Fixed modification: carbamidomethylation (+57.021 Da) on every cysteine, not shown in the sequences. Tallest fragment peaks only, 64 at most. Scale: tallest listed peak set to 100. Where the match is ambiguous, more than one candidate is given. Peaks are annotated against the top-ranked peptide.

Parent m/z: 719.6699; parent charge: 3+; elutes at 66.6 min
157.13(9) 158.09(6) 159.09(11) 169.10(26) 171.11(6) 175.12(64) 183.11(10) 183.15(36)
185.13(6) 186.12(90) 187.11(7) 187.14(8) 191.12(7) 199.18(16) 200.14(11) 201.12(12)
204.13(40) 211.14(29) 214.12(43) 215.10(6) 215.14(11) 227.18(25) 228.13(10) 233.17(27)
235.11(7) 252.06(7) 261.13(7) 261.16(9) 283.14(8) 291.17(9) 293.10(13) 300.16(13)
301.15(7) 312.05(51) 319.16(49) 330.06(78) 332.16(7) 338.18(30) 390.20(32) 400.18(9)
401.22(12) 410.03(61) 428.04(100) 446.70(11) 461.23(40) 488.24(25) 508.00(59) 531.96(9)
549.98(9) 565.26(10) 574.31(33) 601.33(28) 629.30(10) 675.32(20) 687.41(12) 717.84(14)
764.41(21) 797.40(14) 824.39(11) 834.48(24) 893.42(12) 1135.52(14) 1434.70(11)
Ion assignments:
186.12 → y2-H2O
187.11 → y2-NH3
204.13 → y2
301.15 → y3-H2O
319.16 → y3
390.20 → y4
461.23 → y5
574.31 → y6
687.41 → y7
834.48 → y8
Call: STDGQDFDLDASAFLLAAN(deam)GK
Conf.: 90%
Formula: C93H141N23O36
Calculated mass: 2155.9910 Da
Error: -1.4 ppm
Cleavages seen: 7 of 20
Neutral mass: 2155.988 Da

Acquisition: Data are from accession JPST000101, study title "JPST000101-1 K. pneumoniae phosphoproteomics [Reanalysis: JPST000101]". The sample was taken from Klebsiella pneumoniae. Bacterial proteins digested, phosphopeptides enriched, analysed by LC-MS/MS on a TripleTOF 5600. Proteins were subjected to digestion with trypsin. Run on TripleTOF 5600.